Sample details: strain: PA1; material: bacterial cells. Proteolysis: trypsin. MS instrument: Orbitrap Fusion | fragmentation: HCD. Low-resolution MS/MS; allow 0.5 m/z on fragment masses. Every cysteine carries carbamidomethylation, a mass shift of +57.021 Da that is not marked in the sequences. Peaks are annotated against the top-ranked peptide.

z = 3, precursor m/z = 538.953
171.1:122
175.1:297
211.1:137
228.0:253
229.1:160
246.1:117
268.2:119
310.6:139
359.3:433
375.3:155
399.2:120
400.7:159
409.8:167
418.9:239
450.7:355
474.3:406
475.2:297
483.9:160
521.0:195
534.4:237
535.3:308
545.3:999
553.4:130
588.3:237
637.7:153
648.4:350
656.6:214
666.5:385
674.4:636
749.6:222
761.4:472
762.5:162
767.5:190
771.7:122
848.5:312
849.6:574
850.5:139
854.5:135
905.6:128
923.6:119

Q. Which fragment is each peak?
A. y1 +R 175.1; y2 +A 246.1; y3 +L 359.3; y4 +D 474.3; y5 +A 545.3; y6 +E 674.4; y7 +S 761.4; y8 +S 848.5; b3 +ELR 399.2; b5 +PG 553.4; b6 +L 666.5; b7 +T 767.5; b8 +S 854.5; b5-H2O 535.3; b6-H2O 648.4; b7-H2O²⁺ 375.3; b8-H2O²⁺ 418.9; y7 iso1 762.5

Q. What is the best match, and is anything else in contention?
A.
- ELRPGLTSSEADLAR (prob. 99%)

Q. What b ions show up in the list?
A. b3, b5, b6, b7 and b8.

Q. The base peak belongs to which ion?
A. The peak at m/z 545.3 is y5: the last 5 residues (ADLAR), charge 1+.

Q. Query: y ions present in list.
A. y1, y2, y3, y4, y5, y6, y7 and y8.